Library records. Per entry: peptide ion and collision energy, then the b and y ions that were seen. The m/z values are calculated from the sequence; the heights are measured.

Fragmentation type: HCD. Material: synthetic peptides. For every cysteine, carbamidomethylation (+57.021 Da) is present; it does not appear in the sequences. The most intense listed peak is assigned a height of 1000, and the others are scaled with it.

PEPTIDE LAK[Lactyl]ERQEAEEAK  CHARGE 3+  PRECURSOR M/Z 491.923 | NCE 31
{"mz": 147.113, "i": 283} [y1]
{"mz": 185.128, "i": 114} [b2]
{"mz": 218.150, "i": 254} [y2]
{"mz": 335.698, "i": 8} [b5 2+]
{"mz": 347.193, "i": 39} [y3]
{"mz": 385.245, "i": 65} [b3]
{"mz": 464.248, "i": 24} [b7 2+]
{"mz": 476.235, "i": 22} [y4]
{"mz": 480.741, "i": 27} [y8 2+]
{"mz": 514.287, "i": 5} [b4]
{"mz": 545.262, "i": 190} [y9 2+]
{"mz": 547.272, "i": 77} [y5]
{"mz": 564.288, "i": 21} [b9 2+]
{"mz": 628.810, "i": 11} [b10 2+]
{"mz": 645.320, "i": 660} [y10 2+]
{"mz": 670.388, "i": 11} [b5]
{"mz": 676.315, "i": 14} [y6]
{"mz": 680.839, "i": 1000} [y11 2+]
{"mz": 804.373, "i": 4} [y7]
{"mz": 960.474, "i": 7} [y8]
{"mz": 998.527, "i": 13} [b8]
{"mz": 1127.569, "i": 3} [b9]

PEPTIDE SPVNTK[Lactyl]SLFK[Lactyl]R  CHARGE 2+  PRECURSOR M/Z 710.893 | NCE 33
{"mz": 175.119, "i": 387} [y1]
{"mz": 185.092, "i": 379} [b2]
{"mz": 284.160, "i": 169} [b3]
{"mz": 375.235, "i": 79} [y2]
{"mz": 398.203, "i": 113} [b4]
{"mz": 499.251, "i": 32} [b5]
{"mz": 522.303, "i": 172} [y3]
{"mz": 635.388, "i": 134} [y4]
{"mz": 667.377, "i": 75} [y10 2+]
{"mz": 722.420, "i": 502} [y5]
{"mz": 786.399, "i": 22} [b7]
{"mz": 922.536, "i": 406} [y6]
{"mz": 1023.583, "i": 421} [y7]
{"mz": 1137.626, "i": 1000} [y8]
{"mz": 1236.695, "i": 279} [y9]

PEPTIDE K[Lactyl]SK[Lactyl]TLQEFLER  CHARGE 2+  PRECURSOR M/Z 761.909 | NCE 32
{"mz": 175.119, "i": 461} [y1]
{"mz": 288.155, "i": 343} [b2]
{"mz": 304.162, "i": 187} [y2]
{"mz": 347.182, "i": 3} [y5 2+]
{"mz": 411.211, "i": 60} [y6 2+]
{"mz": 417.246, "i": 202} [y3]
{"mz": 488.271, "i": 401} [b3]
{"mz": 564.314, "i": 300} [y4]
{"mz": 589.319, "i": 158} [b4]
{"mz": 610.332, "i": 5} [b9 2+]
{"mz": 618.335, "i": 32} [y9 2+]
{"mz": 693.357, "i": 423} [y5]
{"mz": 702.403, "i": 38} [b5]
{"mz": 821.415, "i": 527} [y6]
{"mz": 830.462, "i": 13} [b6]
{"mz": 934.499, "i": 702} [y7]
{"mz": 959.504, "i": 36} [b7]
{"mz": 1035.547, "i": 1000} [y8]
{"mz": 1106.573, "i": 2} [b8]
{"mz": 1235.663, "i": 608} [y9]
{"mz": 1322.695, "i": 462} [y10]
{"mz": 1348.699, "i": 3} [b10]